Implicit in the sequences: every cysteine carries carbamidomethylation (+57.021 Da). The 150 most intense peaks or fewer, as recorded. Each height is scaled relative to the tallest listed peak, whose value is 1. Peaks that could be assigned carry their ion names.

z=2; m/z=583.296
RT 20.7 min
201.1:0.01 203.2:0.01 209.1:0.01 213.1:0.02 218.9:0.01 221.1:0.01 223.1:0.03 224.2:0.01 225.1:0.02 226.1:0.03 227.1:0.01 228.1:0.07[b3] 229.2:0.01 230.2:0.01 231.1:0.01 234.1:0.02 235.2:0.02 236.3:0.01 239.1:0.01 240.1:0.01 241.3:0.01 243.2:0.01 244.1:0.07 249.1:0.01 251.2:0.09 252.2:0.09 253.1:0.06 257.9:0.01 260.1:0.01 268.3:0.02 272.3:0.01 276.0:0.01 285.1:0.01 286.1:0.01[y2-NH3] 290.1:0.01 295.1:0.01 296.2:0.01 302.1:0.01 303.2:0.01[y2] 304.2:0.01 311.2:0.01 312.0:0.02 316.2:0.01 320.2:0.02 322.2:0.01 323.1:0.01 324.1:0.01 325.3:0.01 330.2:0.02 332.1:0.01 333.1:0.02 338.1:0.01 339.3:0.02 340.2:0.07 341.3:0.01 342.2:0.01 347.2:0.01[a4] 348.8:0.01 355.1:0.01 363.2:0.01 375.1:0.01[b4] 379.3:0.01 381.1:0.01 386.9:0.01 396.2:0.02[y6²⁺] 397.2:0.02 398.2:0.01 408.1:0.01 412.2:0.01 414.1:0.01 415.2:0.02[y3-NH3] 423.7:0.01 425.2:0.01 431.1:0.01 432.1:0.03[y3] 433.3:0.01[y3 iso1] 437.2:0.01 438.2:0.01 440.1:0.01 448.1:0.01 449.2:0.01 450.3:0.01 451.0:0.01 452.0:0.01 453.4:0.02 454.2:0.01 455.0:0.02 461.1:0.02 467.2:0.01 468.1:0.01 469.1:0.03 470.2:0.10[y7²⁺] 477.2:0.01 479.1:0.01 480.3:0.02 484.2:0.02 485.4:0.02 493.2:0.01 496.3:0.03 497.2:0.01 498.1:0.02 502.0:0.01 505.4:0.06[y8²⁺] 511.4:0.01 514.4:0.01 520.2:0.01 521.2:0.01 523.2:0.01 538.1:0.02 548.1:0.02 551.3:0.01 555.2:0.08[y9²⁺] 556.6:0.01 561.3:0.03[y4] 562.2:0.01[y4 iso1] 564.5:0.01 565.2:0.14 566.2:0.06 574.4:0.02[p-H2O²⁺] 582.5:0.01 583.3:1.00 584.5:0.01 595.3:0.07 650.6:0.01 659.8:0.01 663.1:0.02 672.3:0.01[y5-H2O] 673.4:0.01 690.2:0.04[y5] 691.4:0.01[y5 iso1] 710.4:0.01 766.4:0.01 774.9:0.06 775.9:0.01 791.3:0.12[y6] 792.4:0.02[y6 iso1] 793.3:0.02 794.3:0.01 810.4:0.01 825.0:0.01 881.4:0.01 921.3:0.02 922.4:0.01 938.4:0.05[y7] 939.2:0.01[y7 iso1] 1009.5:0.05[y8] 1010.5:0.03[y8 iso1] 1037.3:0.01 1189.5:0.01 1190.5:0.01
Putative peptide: GVAFTEEERK (99%)
Chemical formula: C50H80N14O18
Theoretical neutral mass: 1164.5775 Da
Cleavages seen: 8 of 9
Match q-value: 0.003
Source protein: NAD-dependent malic enzyme 3 (malS, O34389)
Taxon: Bacillus subtilis
Order not fixed by the main ion series: R9-K10

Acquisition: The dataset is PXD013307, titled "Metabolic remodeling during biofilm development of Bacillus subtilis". Sample source (organism): Bacillus subtilis subsp. subtilis NCIB 3610 = ATCC 6051 = DSM 10. Conditions of this sample: strain: NCIB 3610; material: pellicle biofilm cells; time: 32 h. Digestion was done with trypsin. Dissociation method: HCD. The fragment scans are low resolution (about ±0.5 m/z).